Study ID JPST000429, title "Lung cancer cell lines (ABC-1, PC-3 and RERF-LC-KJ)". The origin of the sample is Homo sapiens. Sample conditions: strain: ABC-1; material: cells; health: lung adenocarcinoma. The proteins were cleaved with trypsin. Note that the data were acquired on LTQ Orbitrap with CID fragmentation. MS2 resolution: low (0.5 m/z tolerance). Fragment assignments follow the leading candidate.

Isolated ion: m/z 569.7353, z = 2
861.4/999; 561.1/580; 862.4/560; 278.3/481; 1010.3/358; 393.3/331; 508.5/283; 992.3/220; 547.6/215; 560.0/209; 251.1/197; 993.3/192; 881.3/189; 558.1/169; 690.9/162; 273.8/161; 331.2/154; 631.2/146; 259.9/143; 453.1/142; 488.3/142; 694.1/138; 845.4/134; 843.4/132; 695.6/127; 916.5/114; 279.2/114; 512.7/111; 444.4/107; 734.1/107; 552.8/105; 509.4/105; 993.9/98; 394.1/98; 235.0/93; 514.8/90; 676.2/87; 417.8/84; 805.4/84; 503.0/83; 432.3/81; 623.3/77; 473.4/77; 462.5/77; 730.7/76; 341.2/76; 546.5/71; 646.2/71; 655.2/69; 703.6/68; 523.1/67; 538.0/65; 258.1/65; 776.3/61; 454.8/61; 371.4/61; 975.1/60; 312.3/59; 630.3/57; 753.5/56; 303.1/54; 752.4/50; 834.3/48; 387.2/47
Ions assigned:
278.3  y2+
393.3  y3+
623.3  y5+
312.3  y5++
752.4  y6+
881.3  y7+
1010.3  y8+
258.1  b2+
387.2  b3+
631.2  b5+
861.4  b7+
992.3  b8+
843.4  b7-H2O+
561.1  parent-H2O++
394.1  y3+ M+1
862.4  b7+ M+1
Putative IDs:
#1 KEEEDDDMK - high
Protein: Charged multivesicular body protein 4b (CHMP4B, Q9H444)
Organism: Homo sapiens
Order taken from the database: none